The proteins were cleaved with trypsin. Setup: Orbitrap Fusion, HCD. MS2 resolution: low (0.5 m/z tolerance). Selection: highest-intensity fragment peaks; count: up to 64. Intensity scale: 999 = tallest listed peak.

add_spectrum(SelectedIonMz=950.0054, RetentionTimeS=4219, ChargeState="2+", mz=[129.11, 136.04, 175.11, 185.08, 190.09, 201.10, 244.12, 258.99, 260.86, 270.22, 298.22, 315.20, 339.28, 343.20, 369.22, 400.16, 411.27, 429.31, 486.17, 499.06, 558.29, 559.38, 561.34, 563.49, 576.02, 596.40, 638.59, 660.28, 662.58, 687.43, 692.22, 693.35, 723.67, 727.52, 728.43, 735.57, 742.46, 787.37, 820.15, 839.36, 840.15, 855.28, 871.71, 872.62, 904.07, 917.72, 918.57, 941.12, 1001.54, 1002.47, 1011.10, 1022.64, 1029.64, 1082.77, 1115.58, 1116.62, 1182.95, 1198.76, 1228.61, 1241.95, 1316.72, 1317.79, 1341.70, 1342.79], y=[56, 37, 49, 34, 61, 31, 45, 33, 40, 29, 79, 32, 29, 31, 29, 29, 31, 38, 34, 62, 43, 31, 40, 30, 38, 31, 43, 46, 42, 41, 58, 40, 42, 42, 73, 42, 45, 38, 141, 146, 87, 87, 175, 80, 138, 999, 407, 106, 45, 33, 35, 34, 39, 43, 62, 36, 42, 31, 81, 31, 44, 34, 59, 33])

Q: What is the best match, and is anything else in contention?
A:
  [Acetyl]-M[Oxidation]APAEILNGKEISAQIR, secure

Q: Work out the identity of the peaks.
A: 175.11 = y1+, 687.43 = y6+, 1001.54 = y9+, 1115.58 = y10+, 1228.61 = y11+, 1341.70 = y12+, 820.15 = y15++, 855.28 = y16++, 190.09 = b1+, 270.22 = y2-H2O+, 411.27 = b4-H2O+, 941.12 = p-H2O++, 1002.47 = y9+ M+1, 1116.62 = y10+ M+1, 1342.79 = y12+ M+1

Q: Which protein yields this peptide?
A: C-1-tetrahydrofolate synthase, cytoplasmic (MTHFD1, P11586), residues 1 to 17.